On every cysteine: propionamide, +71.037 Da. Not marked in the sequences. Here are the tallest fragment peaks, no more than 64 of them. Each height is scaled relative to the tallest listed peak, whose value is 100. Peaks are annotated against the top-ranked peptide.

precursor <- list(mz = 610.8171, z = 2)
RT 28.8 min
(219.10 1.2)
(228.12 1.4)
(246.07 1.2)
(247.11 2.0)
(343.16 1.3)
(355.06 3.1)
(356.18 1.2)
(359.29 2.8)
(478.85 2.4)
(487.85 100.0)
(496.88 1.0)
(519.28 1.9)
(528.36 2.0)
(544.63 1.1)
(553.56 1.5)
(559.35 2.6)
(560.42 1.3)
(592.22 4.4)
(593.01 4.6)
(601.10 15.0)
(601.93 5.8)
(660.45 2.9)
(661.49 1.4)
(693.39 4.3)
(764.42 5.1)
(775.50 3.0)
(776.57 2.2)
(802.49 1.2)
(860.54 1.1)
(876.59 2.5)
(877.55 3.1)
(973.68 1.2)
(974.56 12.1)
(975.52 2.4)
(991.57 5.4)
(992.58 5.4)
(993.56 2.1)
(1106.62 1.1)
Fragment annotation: 519.28 y_5, 693.39 y_7 +SS, 764.42 y_8 +A, 877.55 y_9 +I, 974.56 y_10 +P, 487.85 y_10^2+, 528.36 b_5, 975.52 b_10, 478.85 y_10-18^2+
Interpretation: FVPIASSGDTAR
Probability correct: 0.99
Mass error: -0.0 ppm; Bond coverage: 6 of 11; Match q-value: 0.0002

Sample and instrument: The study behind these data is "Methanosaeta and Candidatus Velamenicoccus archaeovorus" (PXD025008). Experimental condition: run type: fraction series; organism: Methanosaeta and Candidatus Velamenicoccus archaeovorus (enrichment culture); material: cells; medium: methanogenic medium with limonene as carbon source; extract: 10 000 S pellet (10kS cells); fraction: gel slice 04. Proteins were cut into peptides with trypsin. Mass spectrometer LTQ Orbitrap Velos, fragmentation CID. Expect fragment mass errors of up to 0.5 m/z.